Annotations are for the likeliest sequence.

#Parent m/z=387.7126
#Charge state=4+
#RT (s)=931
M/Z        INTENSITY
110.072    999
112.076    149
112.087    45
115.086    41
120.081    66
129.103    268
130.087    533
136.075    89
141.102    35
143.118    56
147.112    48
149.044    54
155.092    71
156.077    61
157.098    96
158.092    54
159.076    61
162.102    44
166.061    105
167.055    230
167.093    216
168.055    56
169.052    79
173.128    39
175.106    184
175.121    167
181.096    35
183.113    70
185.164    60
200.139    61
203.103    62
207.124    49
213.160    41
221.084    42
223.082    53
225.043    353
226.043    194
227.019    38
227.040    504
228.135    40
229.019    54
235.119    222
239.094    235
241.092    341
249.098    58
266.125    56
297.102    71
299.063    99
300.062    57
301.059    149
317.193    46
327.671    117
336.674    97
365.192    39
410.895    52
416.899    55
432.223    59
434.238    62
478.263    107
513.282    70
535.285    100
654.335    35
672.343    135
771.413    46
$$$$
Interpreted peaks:
- imm H, 110.072
- imm R-NH3, 112.087
- y1-NH3, 158.092
- a2, 175.106
- y1, 175.121
- b2, 203.103
- y5-H2O++, 327.671
- y5++, 336.674
- int HQV, 365.192
- y10+++, 416.899
- y7-NH3++, 434.238
- y4, 478.263
- y5-H2O, 654.335
- y5, 672.343
- y6, 771.413
Proposed peptide: TTPHQVLVH[Carbamidomethyl]TTTR
Confidence: toss-up
Alternatives: none close
Observed mass: 1546.821 Da

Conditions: Digestion: trypsin. The fragments were produced by HCD.